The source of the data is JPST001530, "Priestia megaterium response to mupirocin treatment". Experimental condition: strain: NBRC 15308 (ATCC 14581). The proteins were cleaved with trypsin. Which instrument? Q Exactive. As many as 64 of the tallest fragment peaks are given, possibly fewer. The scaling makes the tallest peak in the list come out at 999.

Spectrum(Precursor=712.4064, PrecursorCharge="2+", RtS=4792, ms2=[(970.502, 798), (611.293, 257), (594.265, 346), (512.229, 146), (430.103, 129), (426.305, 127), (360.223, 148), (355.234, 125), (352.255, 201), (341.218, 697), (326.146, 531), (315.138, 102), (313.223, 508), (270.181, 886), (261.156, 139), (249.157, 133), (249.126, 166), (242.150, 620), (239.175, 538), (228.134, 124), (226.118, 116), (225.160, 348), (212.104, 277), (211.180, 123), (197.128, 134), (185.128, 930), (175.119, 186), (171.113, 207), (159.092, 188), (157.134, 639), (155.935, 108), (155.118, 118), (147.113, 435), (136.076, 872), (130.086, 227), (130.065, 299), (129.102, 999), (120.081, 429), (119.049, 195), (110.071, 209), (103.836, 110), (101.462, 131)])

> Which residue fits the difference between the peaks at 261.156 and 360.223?
gap=99.067; residue=valine (V); residue mass=99.068

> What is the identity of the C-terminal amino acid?
K, lysine.

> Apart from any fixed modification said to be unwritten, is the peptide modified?
No modification to report.

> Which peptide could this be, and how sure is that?
- LAIGVPNNWVVNK | 99%

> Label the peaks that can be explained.
y1-H2O+ at 129.102, y1-NH3+ at 130.086, y1+ at 147.113, a2+ at 157.134, imm(W) at 159.092, b2+ at 185.128, int. AIG at 242.150, y2+ at 261.156, int. IGV at 270.181, int. PNN at 326.146, int. AIGV at 341.218, b4+ at 355.234, y3+ at 360.223, int. PNNWV at 611.293, y8+ at 970.502